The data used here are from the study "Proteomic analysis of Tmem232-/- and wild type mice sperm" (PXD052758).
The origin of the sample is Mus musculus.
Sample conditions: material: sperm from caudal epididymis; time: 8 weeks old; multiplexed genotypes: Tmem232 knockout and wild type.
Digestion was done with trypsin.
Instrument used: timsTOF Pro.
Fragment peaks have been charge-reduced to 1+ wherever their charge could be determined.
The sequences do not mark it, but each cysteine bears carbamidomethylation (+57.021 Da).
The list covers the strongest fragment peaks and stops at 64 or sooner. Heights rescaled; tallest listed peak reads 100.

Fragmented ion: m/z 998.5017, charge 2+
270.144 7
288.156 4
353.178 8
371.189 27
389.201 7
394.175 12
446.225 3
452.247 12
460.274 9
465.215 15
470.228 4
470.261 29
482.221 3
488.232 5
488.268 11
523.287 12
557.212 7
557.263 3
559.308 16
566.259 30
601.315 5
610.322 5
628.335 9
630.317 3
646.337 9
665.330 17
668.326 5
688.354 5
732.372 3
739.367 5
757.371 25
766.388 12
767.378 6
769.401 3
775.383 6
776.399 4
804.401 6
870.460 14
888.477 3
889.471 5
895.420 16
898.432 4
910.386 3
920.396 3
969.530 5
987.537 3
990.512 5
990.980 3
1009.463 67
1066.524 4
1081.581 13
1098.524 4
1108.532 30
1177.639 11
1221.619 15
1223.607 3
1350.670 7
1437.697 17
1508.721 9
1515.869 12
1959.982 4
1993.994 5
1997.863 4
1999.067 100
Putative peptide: SLSTVASELVNETVTACSK, probability 99%
PTMs: only the fixed ones | Molecular formula: C82H142N22O33S | Monoisotopic mass: 1994.9830 Da | Mass error: +2.9 ppm | Explained intensity: 61% | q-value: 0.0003 | Source protein: A-kinase anchor protein 3 (Akap3, O88987) | Protein's organism: Mus musculus | Order taken from the database: S1-L2, C17-K19
Assignments:
y3: 394.175
y4: 465.215
y5: 566.259
y6: 665.330
y7: 766.388
y8: 895.420
y9: 1009.463
y10: 1108.532
y11: 1221.619
y12: 1350.670
y13: 1437.697
y14: 1508.721
y15^2+: 804.401
y17^2+: 898.432
b3: 288.156
b4: 389.201
b5: 488.268
b6: 559.308
b7: 646.337
b8: 775.383
b9: 888.477
b10: 987.537
b3-18: 270.144
b4-18: 371.189
b5-18: 470.261
b7-18: 628.335
b8-18: 757.371
b9-18: 870.460
b10-18: 969.530
a5: 460.274